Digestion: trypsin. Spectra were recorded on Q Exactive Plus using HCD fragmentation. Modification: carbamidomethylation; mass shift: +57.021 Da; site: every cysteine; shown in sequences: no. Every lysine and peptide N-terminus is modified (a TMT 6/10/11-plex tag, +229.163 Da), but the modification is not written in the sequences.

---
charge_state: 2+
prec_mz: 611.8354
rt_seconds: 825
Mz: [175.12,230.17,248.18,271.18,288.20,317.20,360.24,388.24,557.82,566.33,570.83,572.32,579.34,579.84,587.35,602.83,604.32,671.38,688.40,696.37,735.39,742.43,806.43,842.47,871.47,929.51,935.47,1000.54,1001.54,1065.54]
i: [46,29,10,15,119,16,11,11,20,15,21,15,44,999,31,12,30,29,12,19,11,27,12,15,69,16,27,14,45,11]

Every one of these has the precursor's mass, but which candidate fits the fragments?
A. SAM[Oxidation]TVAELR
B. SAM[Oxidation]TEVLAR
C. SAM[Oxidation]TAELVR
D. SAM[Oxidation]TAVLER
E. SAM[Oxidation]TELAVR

Option A.

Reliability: 99%
Fragment ions: 175.12: y1; 230.17: cleaved tag; 271.18: y2-NH3; 288.20: y2; 317.20: b1; 360.24: a2; 388.24: b2; 572.32: b4-CH4SO; 579.84: precursor-CH4SO++; 587.35: y5; 602.83: precursor-H2O++; 688.40: y6; 735.39: b5; 742.43: b6-CH4SO; 806.43: b6; 842.47: y8-CH4SO; 871.47: b7-CH4SO; 935.47: b7